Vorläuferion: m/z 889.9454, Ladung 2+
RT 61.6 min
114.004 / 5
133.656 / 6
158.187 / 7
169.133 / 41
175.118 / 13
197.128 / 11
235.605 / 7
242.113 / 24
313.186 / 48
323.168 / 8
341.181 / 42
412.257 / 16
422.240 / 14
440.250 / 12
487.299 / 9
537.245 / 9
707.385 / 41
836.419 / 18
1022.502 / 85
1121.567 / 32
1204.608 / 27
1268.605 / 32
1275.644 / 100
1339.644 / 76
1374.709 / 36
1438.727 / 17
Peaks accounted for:
ion	m/z
int PV-CO	169.13
y1	175.12
int PV	197.13
b3	242.11
a4	313.19
b4-H2O	323.17
b4	341.18
a5	412.26
b5-H2O	422.24
b5	440.25
y4	487.30
y6	707.39
y7	836.42
y8	1022.50
y9	1121.57
y10-CH4SO	1204.61
y10	1268.61
y11-CH4SO	1275.64
y11	1339.64
y12-CH4SO	1374.71
y12	1438.73
Potential peptides:
1. SGPVVAM(+15.99)VWEGYNVVR, probability 99%
PTMs: oxidation on M7 | Calculated mass: 1777.8821 Da | Error: -3.3 ppm | Explained intensity: 95% | Bond coverage: 10 of 15 | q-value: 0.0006 | Protein: Nucleoside diphosphate kinase, mitochondrial (NME4, O00746) | Location: 103-118 | Species: Homo sapiens | Residues whose order the peaks leave open: S1-P3, G11-Y12, N13-V15

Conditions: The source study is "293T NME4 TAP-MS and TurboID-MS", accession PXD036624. Species sampled: Homo sapiens. Experimental condition: strain: HEK293T; material: cells; treatment: bait: NME4. The proteins had been digested by trypsin. MS/MS on Q Exactive HF, fragmentation by HCD.